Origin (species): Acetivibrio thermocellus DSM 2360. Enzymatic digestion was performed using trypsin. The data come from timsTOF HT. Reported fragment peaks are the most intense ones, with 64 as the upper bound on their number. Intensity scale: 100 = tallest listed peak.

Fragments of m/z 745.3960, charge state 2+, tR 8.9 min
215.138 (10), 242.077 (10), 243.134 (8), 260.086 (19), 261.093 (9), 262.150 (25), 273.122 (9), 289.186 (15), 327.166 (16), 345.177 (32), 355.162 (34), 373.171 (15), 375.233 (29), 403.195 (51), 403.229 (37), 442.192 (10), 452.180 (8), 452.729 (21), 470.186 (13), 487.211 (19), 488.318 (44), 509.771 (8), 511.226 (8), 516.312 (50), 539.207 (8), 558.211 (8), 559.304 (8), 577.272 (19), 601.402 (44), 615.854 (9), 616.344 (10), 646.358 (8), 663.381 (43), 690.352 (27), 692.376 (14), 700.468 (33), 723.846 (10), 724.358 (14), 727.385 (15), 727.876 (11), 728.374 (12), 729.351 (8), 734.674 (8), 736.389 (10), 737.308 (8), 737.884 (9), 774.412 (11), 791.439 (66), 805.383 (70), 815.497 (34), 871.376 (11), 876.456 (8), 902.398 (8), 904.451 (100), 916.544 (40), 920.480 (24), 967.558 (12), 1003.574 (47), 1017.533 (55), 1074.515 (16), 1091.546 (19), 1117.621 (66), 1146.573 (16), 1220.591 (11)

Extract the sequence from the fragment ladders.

Given a precursor m/z of 745.3960 and a charge of 2+, the neutral mass equals 1488.777 Da.

y ladder, starting at 19.018 for water plus a proton, read from the C-terminus:
y2 262.150: +243.132 = possibly D + K, or R + S
y3 375.233: +113.083 = L/I
y4 488.318: +113.085 = L/I
y5 601.402: +113.084 = L/I
y6 700.468: +99.066 = V
y7 815.497: +115.029 = D
y8 916.544: +101.047 = T
y9 1003.574: +87.030 = S
y10 1117.621: +114.047 = N
From the last y ion up to MH+: 372.16 = possibly W + W

b series from the N-terminal end, starting value H+ (1.007):
b? 260.086: +259.079 = a stretch of undetermined residues
b? 373.171: +113.085 = L/I
b? 487.211: +114.040 = N

Partial sequence: [gap 259.079]LNSTDVLLL[gap 243.132]. L is written for L/I.

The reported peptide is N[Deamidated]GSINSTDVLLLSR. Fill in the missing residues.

- N[Deamidated]GS: calculated 259.080, observed 259.079
- SR: calculated 243.133, observed 243.132
Peptide mass: 1488.778 Da (calculated).

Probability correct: 95%
Ions assigned: 242.08 (b3-18) | 260.09 (b3) | 262.15 (y2) | 345.18 (a4) | 355.16 (b4-18) | 373.17 (b4) | 375.23 (y3) | 470.19 (b5-17) | 487.21 (b5) | 488.32 (y4) | 601.40 (y5) | 615.85 (y11^2+) | 700.47 (y6) | 736.39 (precursor-18^2+) | 815.50 (y7) | 871.38 (b9-18) | 916.54 (y8) | 1003.57 (y9) | 1117.62 (y10)